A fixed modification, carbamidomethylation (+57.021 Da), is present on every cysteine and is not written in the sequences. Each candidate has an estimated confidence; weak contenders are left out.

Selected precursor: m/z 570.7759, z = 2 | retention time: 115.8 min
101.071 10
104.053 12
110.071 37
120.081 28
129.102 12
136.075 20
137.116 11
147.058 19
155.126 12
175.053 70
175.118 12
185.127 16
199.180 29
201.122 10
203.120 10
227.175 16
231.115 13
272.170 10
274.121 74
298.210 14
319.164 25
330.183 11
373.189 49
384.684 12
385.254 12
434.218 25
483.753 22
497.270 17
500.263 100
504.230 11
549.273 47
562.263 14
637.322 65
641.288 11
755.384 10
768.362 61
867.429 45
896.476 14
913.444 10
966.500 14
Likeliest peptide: [+43.0058]-MVVMHPMPR
Conf.: 0.99
Modifications: carbamylation on the N-terminus
Formula: C48H81N15O11S3
Precursor error: -2.6 ppm
Explained intensity: 72%
Bonds covered: 7 of 8
Source protein: Multifunctional protein CAD (CAD, P27708)
Residues: 2179-2187
Species: Homo sapiens
Measured neutral mass: 1139.537 Da
Marked peaks:
- 104.053: immonium M
- 110.071: immonium H
- 147.058: a1
- 175.053: b1
- 175.118: y1
- 203.120: int VM-28
- 231.115: int VM
- 272.170: y2
- 274.121: b2
- 319.164: y5(2+)
- 330.183: int VVM
- 373.189: b3
- 384.684: y6(2+)
- 434.218: y7(2+)
- 483.753: y8(2+)
- 500.263: y4
- 504.230: b4
- 562.263: prec-17(2+)
- 637.322: y5
- 641.288: b5
- 768.362: y6
- 867.429: y7
- 966.500: y8

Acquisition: Sample organism: Homo sapiens. The sample: material: cells; strain: 143B.TK- and its rho0 derivative (mixed); method: SILAC labelling, Q Exactive; silac mix: rho0 cells versus parental 143B.TK- cells; fraction: pH 11. Proteolysis was carried out with trypsin. Fragmented by HCD.